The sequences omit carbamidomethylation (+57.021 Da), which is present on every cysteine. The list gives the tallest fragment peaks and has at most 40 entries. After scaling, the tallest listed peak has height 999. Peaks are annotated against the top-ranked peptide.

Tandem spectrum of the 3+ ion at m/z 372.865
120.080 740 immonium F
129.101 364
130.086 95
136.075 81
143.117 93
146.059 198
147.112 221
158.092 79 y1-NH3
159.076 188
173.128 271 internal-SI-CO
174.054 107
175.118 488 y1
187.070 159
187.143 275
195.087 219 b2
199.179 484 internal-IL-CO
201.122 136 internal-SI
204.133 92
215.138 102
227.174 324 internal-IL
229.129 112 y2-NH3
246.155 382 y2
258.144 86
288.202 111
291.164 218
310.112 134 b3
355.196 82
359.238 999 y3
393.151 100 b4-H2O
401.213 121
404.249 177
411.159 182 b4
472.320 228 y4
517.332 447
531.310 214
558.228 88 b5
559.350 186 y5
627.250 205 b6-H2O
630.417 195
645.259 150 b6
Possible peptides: {"GHDTFSILAR": "99%"}
Modifications: none | Chemical formula: C49H77N15O15 | Explained intensity: 60% | Protein: NUP160 middle TPR domain-containing protein (npp-6, Q8T8M4) | Residues: 127-136 | Protein's organism: Caenorhabditis elegans | Order not fixed by the main ion series: G1-H2

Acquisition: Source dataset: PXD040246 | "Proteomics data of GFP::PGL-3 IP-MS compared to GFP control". Origin (species): Caenorhabditis elegans. Enzyme used for proteolysis: trypsin. Instrument = Orbitrap Exploris 480; fragmentation = HCD.